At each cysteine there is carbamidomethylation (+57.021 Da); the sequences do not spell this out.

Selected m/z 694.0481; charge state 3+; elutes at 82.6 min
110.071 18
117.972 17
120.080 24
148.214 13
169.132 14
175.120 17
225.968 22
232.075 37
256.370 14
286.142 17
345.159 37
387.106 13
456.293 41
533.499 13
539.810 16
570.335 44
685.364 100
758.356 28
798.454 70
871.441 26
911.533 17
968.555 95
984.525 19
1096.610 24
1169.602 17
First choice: ACLLQDGLLQGLLDNPALR
ID confidence: 99%
Monoisotopic mass: 2079.1147 Da; Error: +3.8 ppm; Bond coverage: 12 of 18; Measured neutral mass: 2079.122 Da; Order not fixed by the main ion series: A1-C2, L4-G7, P16-L18
Peaks accounted for: 175.12 y1 | 456.29 y4 | 570.34 y5 | 685.36 y6 | 798.45 y7 | 911.53 y8 | 968.56 y9 | 1096.61 y10 | 232.08 b2 | 345.16 b3 | 758.36 b7 | 871.44 b8 | 984.53 b9 | 1169.60 b11 | 539.81 y10-18^2 | 286.14 int(DGL)

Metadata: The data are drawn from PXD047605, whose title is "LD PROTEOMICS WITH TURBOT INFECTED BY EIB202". Organism of origin: Scophthalmus maximus. The sample: material: liver lipid droplets; time: 48 hours post-injection; treatment: PBS injection (control). Digested with trypsin. Fragmentation by HCD; spectra measured on Q Exactive HF.